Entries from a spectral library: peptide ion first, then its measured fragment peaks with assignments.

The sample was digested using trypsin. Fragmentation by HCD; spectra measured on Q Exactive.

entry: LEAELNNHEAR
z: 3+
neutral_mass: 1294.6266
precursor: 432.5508
ms2:
  97.486: 0.070
  98.985: 0.173
  102.056: 0.602  # imm. E
  104.053: 0.053
  110.061: 0.035
  110.072: 0.240  # imm. H
  112.087: 0.050  # imm. R-NH3
  115.051: 0.037
  115.087: 0.056
  116.071: 0.042
  120.081: 0.226
  127.087: 0.045
  129.103: 0.774
  130.050: 0.083
  130.087: 0.320
  136.076: 0.207
  141.066: 0.053
  141.102: 0.035
  143.118: 0.046
  146.063: 0.064
  147.113: 0.813
  152.107: 0.042
  155.082: 0.275
  157.134: 0.047
  158.093: 0.118  # y1-NH3
  159.076: 0.037
  169.097: 0.033
  170.118: 0.042
  173.092: 0.528
  173.129: 0.127
  174.059: 0.063
  175.119: 0.512  # y1
  183.077: 0.164
  183.113: 0.095
  187.071: 0.039
  187.108: 0.043
  187.144: 0.122
  191.118: 0.041
  197.129: 0.285
  200.139: 0.036
  201.087: 0.488
  201.124: 0.244
  210.951: 0.051
  214.155: 0.034
  215.139: 1.000  # a2
  218.151: 0.038
  219.134: 0.162
  225.124: 0.097  # b2-H2O
  227.176: 0.035
  228.135: 0.092
  229.118: 0.037
  240.134: 0.034
  242.187: 0.100
  243.134: 0.303  # b2
  246.156: 0.577  # y2
  249.160: 0.040
  251.068: 0.074
  252.109: 0.039
  256.632: 0.080  # y4^2+
  260.197: 0.570
  267.109: 0.047
  275.208: 0.034
  287.142: 0.041
  288.203: 0.086
  296.627: 0.095
  310.213: 0.033
  312.119: 0.053  # int(EAE-H2O)
  313.654: 0.106  # y5^2+
  314.171: 0.053  # b3
  330.130: 0.068  # int(EAE)
  353.649: 0.074
  362.162: 0.116  # y6-NH3^2+
  370.676: 0.111  # y6^2+
  375.200: 0.269  # y3
  415.234: 0.042
  418.704: 0.113  # y7-NH3^2+
  427.219: 0.189  # y7^2+
  443.298: 0.113
  458.237: 0.040
  474.221: 0.076
  482.735: 0.104  # y8-H2O^2+
  491.739: 0.050  # y8^2+
  495.194: 0.053  # int(NNHE)
  495.230: 0.039  # y4-NH3
  512.258: 0.280  # y4
  527.255: 0.043  # y9^2+
  572.306: 0.034
  588.310: 0.063
  592.245: 0.055
  609.275: 0.114  # y5-NH3
  626.302: 0.272  # y5
  636.304: 0.034
  706.288: 0.059
  723.318: 0.128  # y6-NH3
  740.344: 0.486  # y6
  751.312: 0.063
  751.373: 0.041
  836.401: 0.076  # y7-NH3
  853.428: 0.307  # y7
  982.469: 0.094  # y8
Certainty: high, 99%

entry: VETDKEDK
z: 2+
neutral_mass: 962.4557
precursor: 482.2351
ms2:
  70.066: 0.022
  72.082: 1.000  # imm. V
  74.061: 0.026  # imm. T
  81.034: 0.026
  84.045: 0.043  # imm. E-H2O
  84.082: 0.148  # imm. K-NH3
  86.097: 0.043
  88.040: 0.018  # imm. D
  101.072: 0.025
  101.108: 0.013  # imm. K
  102.056: 0.123  # imm. E
  110.072: 0.010
  127.051: 0.025
  129.066: 0.010
  129.103: 0.292  # y1-H2O
  130.087: 0.074  # y1-NH3
  145.061: 0.012
  147.113: 0.089  # y1
  156.102: 0.011
  171.077: 0.012
  173.056: 0.015
  175.119: 0.021
  183.113: 0.033
  185.056: 0.010
  185.092: 0.012
  195.077: 0.014
  195.113: 0.013
  201.124: 0.422  # a2
  203.103: 0.012  # int(ET-CO)
  209.093: 0.011
  213.087: 0.010  # int(ET-H2O)
  217.083: 0.015  # int(TD)
  226.119: 0.057
  229.119: 0.163  # b2
  231.061: 0.010
  231.098: 0.011  # int(ET)
  240.098: 0.020
  240.134: 0.019  # int(KE-H2O)
  244.130: 0.055  # y2-H2O
  244.166: 0.028
  245.114: 0.014  # y2-NH3
  258.145: 0.016  # int(KE)
  262.140: 0.100  # y2
  284.172: 0.011
  310.104: 0.011
  327.167: 0.021  # int(TDK-H2O)
  345.178: 0.032  # int(TDK)
  355.162: 0.021
  368.180: 0.031  # y6^2+
  373.173: 0.109  # y3-H2O
  391.183: 0.065  # y3
  414.691: 0.019
  423.697: 0.077  # y7-H2O^2+
  432.702: 0.020  # y7^2+
  438.199: 0.013
  456.210: 0.046
  473.231: 0.012  # precursor-H2O^2+
  474.220: 0.071  # int(ETDK)
  488.200: 0.020  # int(DKED)
  501.268: 0.028  # y4-H2O
  519.279: 0.098  # y4
  567.242: 0.015
  585.253: 0.037
  589.248: 0.061
  603.264: 0.021
  607.258: 0.015
  616.295: 0.020  # y5-H2O
  634.306: 0.047  # y5
  700.277: 0.024
  717.344: 0.029  # y6-H2O
  718.291: 0.021
  735.353: 0.170  # y6
  828.375: 0.016
  846.385: 0.048  # y7-H2O
  864.396: 0.057  # y7
Certainty: high, 99%

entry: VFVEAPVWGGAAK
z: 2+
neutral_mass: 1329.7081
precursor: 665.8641
ms2:
  101.072: 0.090  # int(GA-CO)
  102.056: 0.105  # imm. E
  104.053: 0.064
  110.072: 0.153
  116.071: 0.058
  120.081: 0.951  # imm. F
  125.071: 0.088
  129.066: 0.056  # int(GA)
  129.103: 0.494  # y1-H2O
  130.065: 0.056
  130.087: 0.119  # y1-NH3
  133.043: 0.058
  136.076: 0.439
  141.102: 0.046  # int(AP-CO)
  143.118: 0.050
  147.113: 0.215  # y1
  155.082: 0.065
  157.134: 0.096
  158.093: 0.054
  159.092: 0.143  # imm. W
  169.086: 0.040
  169.097: 0.060  # int(AP)
  169.134: 0.153  # int(PV-CO)
  171.092: 0.057
  171.113: 0.086
  173.129: 0.057
  175.119: 0.193
  178.054: 0.172
  183.113: 0.059
  183.149: 0.043
  185.129: 0.070
  185.165: 0.068
  186.088: 0.045  # int(GGA)
  186.124: 0.045
  187.072: 0.056
  187.145: 0.073
  197.129: 0.122  # int(PV)
  199.181: 0.062
  200.140: 0.059  # y2-H2O
  201.087: 0.053  # int(EA)
  201.124: 0.203  # y2-NH3
  210.026: 0.111
  213.160: 0.062
  215.139: 0.073
  217.134: 0.066
  218.150: 0.111  # y2
  219.150: 1.000  # a2
  226.119: 0.063
  227.103: 0.042
  228.135: 0.084
  229.119: 0.205  # int(VE)
  235.108: 0.070
  240.135: 0.045
  242.150: 0.065
  243.134: 0.073
  247.145: 0.778  # b2
  251.069: 0.132
  251.103: 0.039
  258.145: 0.053
  260.140: 0.039
  267.159: 0.051
  268.165: 0.052  # int(APV)
  273.135: 0.054
  273.160: 0.049
  281.186: 0.078
  288.134: 0.041
  295.152: 0.044
  300.156: 0.166  # int(VEA)
  301.130: 0.075  # int(WGG)
  346.210: 0.166  # b3
  365.219: 0.044
  372.167: 0.057  # int(WGGA)
  376.188: 0.077  # int(FVE)
  383.209: 0.062  # int(PVW)
  393.219: 0.045  # y8^2+
  397.209: 0.053  # int(VEAP)
  403.231: 0.226  # y5
  443.204: 0.055
  447.227: 0.063  # int(FVEA)
  455.183: 0.051
  556.345: 0.042
  568.288: 0.121  # int(PVWGGA)
  570.301: 0.088
  589.311: 0.369  # y6
  611.330: 0.055
  639.325: 0.091
  648.231: 0.087
  657.337: 0.055
  688.379: 0.065  # y7
  709.342: 0.043
  766.418: 0.045
  767.422: 0.057
  785.431: 0.491  # y8
  823.443: 0.085
  856.469: 0.237  # y9
  889.498: 0.046
  967.498: 0.046  # b9-H2O
  985.514: 0.125  # b9
  1084.580: 0.119  # y11
  1156.444: 0.040
Certainty: high, 99%

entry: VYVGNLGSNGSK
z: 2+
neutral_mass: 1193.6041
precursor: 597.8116
ms2:
  84.045: 0.014
  84.082: 0.081  # imm. K-NH3
  86.097: 0.074  # imm. L/I
  87.056: 0.054  # imm. N
  92.601: 0.022
  97.487: 0.049
  102.055: 0.027
  103.609: 0.014
  105.066: 0.026
  110.072: 0.020
  116.071: 0.014
  117.103: 0.013
  120.081: 0.061
  127.050: 0.013
  129.103: 0.197  # y1-H2O
  130.086: 0.021  # y1-NH3
  136.076: 0.993  # imm. Y
  147.113: 0.035  # y1
  157.097: 0.023  # int(VG)
  158.093: 0.012
  169.097: 0.030
  172.072: 0.030  # int(GN)
  173.129: 0.013
  175.119: 0.037
  181.061: 0.015
  183.113: 0.017
  185.129: 0.013
  186.088: 0.014
  189.040: 0.012
  201.123: 0.022
  203.140: 0.012
  209.011: 0.015
  210.026: 0.026
  211.144: 0.012
  213.087: 0.018
  213.124: 0.012
  213.363: 0.012
  215.139: 0.020
  216.097: 0.026
  216.134: 0.014  # y2-H2O
  217.082: 0.016
  223.108: 0.023
  226.119: 0.014
  228.134: 0.015  # int(NL)
  233.165: 0.015
  234.145: 0.038  # y2
  235.144: 1.000  # a2
  240.134: 0.019
  263.139: 0.445  # b2
  264.470: 0.012
  271.141: 0.091  # int(VGN)
  285.156: 0.026  # int(GNL)
  289.189: 0.012
  291.167: 0.062  # y3
  309.131: 0.014
  320.160: 0.025  # int(YVG)
  325.151: 0.012
  331.203: 0.014
  339.202: 0.014
  345.767: 0.011
  353.146: 0.016
  356.229: 0.019
  384.225: 0.023  # int(VGNL)
  385.147: 0.013
  386.130: 0.017
  388.183: 0.041  # y4-NH3
  403.159: 0.016
  405.209: 0.072  # y4
  475.216: 0.022  # y5-NH3
  481.204: 0.013
  492.243: 0.086  # y5
  509.200: 0.012
  514.226: 0.030
  516.245: 0.018  # b5-NH3
  517.275: 0.024
  531.254: 0.027  # y6-H2O
  532.236: 0.042  # y6-NH3
  542.107: 0.013
  549.264: 0.316  # y6
  583.247: 0.015
  601.343: 0.033
  626.365: 0.015
  630.358: 0.017
  662.346: 0.128  # y7
  672.327: 0.013
  742.345: 0.019
  748.415: 0.019
  759.363: 0.031  # y8-NH3
  759.707: 0.014
  776.390: 0.072  # y8
  815.400: 0.039  # y9-H2O
  816.384: 0.066  # y9-NH3
  833.412: 0.343  # y9
  849.429: 0.065
  850.432: 0.083
  897.448: 0.019
  914.470: 0.018  # y10-H2O
  915.454: 0.042  # y10-NH3
  932.480: 0.237  # y10
  1095.537: 0.020  # y11
Certainty: high, 99%

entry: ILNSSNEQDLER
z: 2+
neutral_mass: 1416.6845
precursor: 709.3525
ms2:
  101.071: 0.041  # imm. Q
  102.056: 0.042  # imm. E
  105.066: 0.026
  110.072: 0.100
  112.087: 0.048  # imm. R-NH3
  116.071: 0.047
  119.720: 0.025
  120.081: 0.054
  129.066: 0.035
  129.103: 0.148
  130.087: 0.036
  132.392: 0.040
  136.076: 0.167
  147.113: 0.088
  156.077: 0.031
  157.061: 0.080
  158.093: 0.077  # y1-NH3
  159.113: 0.024
  173.129: 0.037
  174.088: 0.115  # int(NS-CO)
  175.119: 0.525  # y1
  178.053: 0.032
  183.113: 0.090
  184.072: 0.028  # int(NS-H2O)
  185.056: 0.031
  187.108: 0.030
  193.097: 0.026
  199.181: 1.000  # a2
  201.123: 0.057
  202.083: 0.189  # int(NS)
  210.026: 0.101
  211.108: 0.050
  216.098: 0.024  # int(NE-CO)
  226.083: 0.030  # int(NE-H2O)
  226.118: 0.028
  227.176: 0.387  # b2
  228.135: 0.124  # int(LN)
  231.113: 0.028
  241.191: 0.025
  243.134: 0.025  # int(LE)
  244.093: 0.042  # int(NE)
  249.124: 0.058
  249.159: 0.027
  253.093: 0.051
  254.077: 0.027
  259.109: 0.034
  263.085: 0.029
  269.160: 0.024
  271.104: 0.035
  277.155: 0.026
  287.136: 0.027  # y2-NH3
  297.156: 0.035  # int(LNS-H2O)
  304.162: 0.123  # y2
  315.167: 0.042  # int(LNS)
  317.194: 0.056
  341.219: 0.072  # b3
  357.177: 0.026  # int(QDL)
  367.162: 0.036
  392.128: 0.041
  393.131: 0.060
  417.246: 0.439  # y3
  433.286: 0.029
  450.242: 0.026
  464.169: 0.044
  514.262: 0.027  # y4-H2O
  515.246: 0.031  # y4-NH3
  517.249: 0.029
  532.202: 0.027
  532.274: 0.183  # y4
  550.225: 0.025
  642.320: 0.035  # y5-H2O
  643.308: 0.059  # y5-NH3
  644.303: 0.028
  660.333: 0.283  # y5
  663.324: 0.031
  718.365: 0.025
  761.350: 0.034
  771.366: 0.088  # y6-H2O
  772.359: 0.026
  789.374: 0.233  # y6
  886.391: 0.066  # y7-NH3
  903.418: 0.334  # y7
  920.366: 0.066
  972.435: 0.040  # y8-H2O
  973.423: 0.039  # y8-NH3
  990.451: 0.462  # y8
  1041.462: 0.025
  1059.468: 0.046  # y9-H2O
  1077.482: 0.515  # y9
  1087.467: 0.073
  1140.440: 0.032
  1156.494: 0.047
  1157.470: 0.027
  1173.514: 0.087  # y10-H2O
  1174.501: 0.284  # y10-NH3
  1191.526: 0.778  # y10
  1202.499: 0.046
  1287.582: 0.060  # y11-NH3
  1304.609: 0.119  # y11
  1315.571: 0.056
Certainty: high, 99%

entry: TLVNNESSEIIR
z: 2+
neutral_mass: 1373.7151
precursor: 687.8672
ms2:
  97.487: 0.024
  101.072: 0.090
  102.056: 0.028  # imm. E
  110.072: 0.022
  112.087: 0.012  # imm. R-NH3
  115.087: 0.020
  117.947: 0.015
  120.081: 0.055
  128.954: 0.012
  129.066: 0.016
  129.103: 0.086
  130.087: 0.032
  133.043: 0.016
  136.076: 0.099
  142.123: 0.029
  143.082: 0.016
  143.118: 0.042
  147.113: 0.051
  154.050: 0.013
  158.093: 0.025  # y1-NH3
  169.098: 0.039
  169.134: 0.024
  171.077: 0.013
  173.129: 0.014
  175.119: 0.189  # y1
  178.054: 0.016
  181.061: 0.025
  185.092: 0.019
  185.165: 0.028
  186.124: 0.026  # int(VN-CO)
  187.144: 1.000  # a2
  197.092: 0.023
  197.129: 0.023  # b2-H2O
  199.071: 0.013  # int(ES-H2O)
  199.180: 0.018  # int(II-CO)
  201.124: 0.020
  210.025: 0.020
  212.067: 0.018
  212.104: 0.013
  214.119: 0.057  # int(VN)
  215.139: 0.446  # b2
  216.098: 0.016  # int(NE-CO)
  217.082: 0.011  # int(ES)
  223.108: 0.021
  226.119: 0.022
  227.103: 0.021
  227.176: 0.015  # int(II)
  228.134: 0.019
  229.093: 0.029  # int(NN)
  229.118: 0.018
  233.151: 0.013
  235.144: 0.027
  238.119: 0.015
  240.135: 0.012
  243.135: 0.014  # int(EI)
  244.093: 0.039  # int(NE)
  244.166: 0.012
  245.077: 0.011
  248.161: 0.013
  251.102: 0.014
  258.145: 0.018
  259.092: 0.011
  262.086: 0.012
  270.145: 0.019
  271.177: 0.023  # y2-NH3
  274.188: 0.011
  288.204: 0.071  # y2
  296.198: 0.012  # b3-H2O
  304.114: 0.012  # int(ESS)
  314.208: 0.027  # b3
  328.162: 0.025  # int(VNN)
  345.225: 0.014
  353.158: 0.014
  356.145: 0.017
  357.153: 0.012
  357.189: 0.023
  358.136: 0.017  # int(NNE)
  383.230: 0.017
  391.163: 0.016
  401.241: 0.015
  401.288: 0.065  # y3
  457.202: 0.012  # int(VNNE)
  530.331: 0.031  # y4
  617.363: 0.097  # y5
  702.379: 0.018
  704.395: 0.255  # y6
  815.426: 0.033  # y7-H2O
  833.437: 0.098  # y7
  870.378: 0.014
  913.432: 0.015
  930.456: 0.033  # y8-NH3
  947.482: 0.203  # y8
  1027.474: 0.021
  1044.498: 0.091  # y9-NH3
  1061.523: 0.286  # y9
  1072.492: 0.040
  1142.580: 0.015  # y10-H2O
  1143.565: 0.061  # y10-NH3
  1160.592: 0.296  # y10
  1171.561: 0.043
Certainty: high, 99%